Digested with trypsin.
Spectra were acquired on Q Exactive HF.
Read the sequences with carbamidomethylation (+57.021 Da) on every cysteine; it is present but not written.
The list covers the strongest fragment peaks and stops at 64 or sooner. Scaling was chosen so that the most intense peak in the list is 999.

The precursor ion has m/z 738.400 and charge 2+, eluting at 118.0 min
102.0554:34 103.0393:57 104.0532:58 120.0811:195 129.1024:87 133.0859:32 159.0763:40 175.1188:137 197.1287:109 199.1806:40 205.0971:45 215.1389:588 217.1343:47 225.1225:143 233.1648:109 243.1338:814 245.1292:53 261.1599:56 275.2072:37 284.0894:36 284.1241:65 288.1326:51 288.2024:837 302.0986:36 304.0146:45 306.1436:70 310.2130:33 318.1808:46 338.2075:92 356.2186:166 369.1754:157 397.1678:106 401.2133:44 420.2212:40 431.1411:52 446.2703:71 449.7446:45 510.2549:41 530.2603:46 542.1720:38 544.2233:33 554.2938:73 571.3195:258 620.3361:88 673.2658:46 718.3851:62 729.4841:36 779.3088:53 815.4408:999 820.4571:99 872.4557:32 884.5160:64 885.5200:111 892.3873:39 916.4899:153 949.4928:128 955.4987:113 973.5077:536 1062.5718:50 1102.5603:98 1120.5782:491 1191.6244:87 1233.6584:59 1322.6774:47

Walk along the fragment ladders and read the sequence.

A precursor at m/z 738.400 with charge 2+ means a neutral mass of 1474.785 Da.

y ladder from the C-terminus, baseline water + proton = 19.018:
y1 175.1188: +156.1010 = R
y2 288.2024: +113.0836 = L/I
y ion 571.3195: +283.1171 = a gap that may be P + W (this step gives no order)
y ion 718.3851: +147.0656 = F
y ion 815.4408: +97.0557 = P
y ion 916.4899: +101.0491 = T
y ion 973.5077: +57.0178 = G
y ion 1120.5782: +147.0705 = F
y ion 1233.6584: +113.0802 = L/I
Between the last y ion and the whole peptide (MH+): 242.13 = a gap that may be E + L/I, or K + N (this step gives no order)

Starting from a proton (1.007), the b series reads from the N-terminus:
b2 243.1338: +242.1265 = a gap that may be E + L/I, or K + N (this step gives no order)
b3 356.2186: +113.0848 = L/I

Combined: (242.1265 Da)LFGTPF(283.1171 Da)LR. These steps give only the mass of each gap. I and L are not distinguished.

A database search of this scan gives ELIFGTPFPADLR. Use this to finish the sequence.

242.1265: EL, 242.127 by calculation
283.1171: PAD, 283.117 by calculation
The whole peptide comes to 1474.782 Da, against 1474.785 measured.

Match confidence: 0.99
Fragment annotation: 102.0554 is a1 | 120.0811 is imm(F) | 159.0763 is int(GT) | 175.1188 is y1 | 205.0971 is int(FG) | 215.1389 is a2 | 217.1343 is int(PF-28) | 225.1225 is b2-18 | 233.1648 is int(IF-28) | 243.1338 is b2 | 245.1292 is int(PF) | 261.1599 is int(IF) | 284.1241 is int(PAD) | 288.1326 is int(FGT-18) | 288.2024 is y2 | 306.1436 is int(FGT) | 318.1808 is int(IFG) | 338.2075 is b3-18 | 356.2186 is b3 | 449.7446 is y8-18^2 | 554.2938 is y5-17 | 571.3195 is y5 | 718.3851 is y6 | 815.4408 is y7 | 916.4899 is y8 | 955.4987 is y9-18 | 973.5077 is y9 | 1102.5603 is y10-18 | 1120.5782 is y10 | 1233.6584 is y11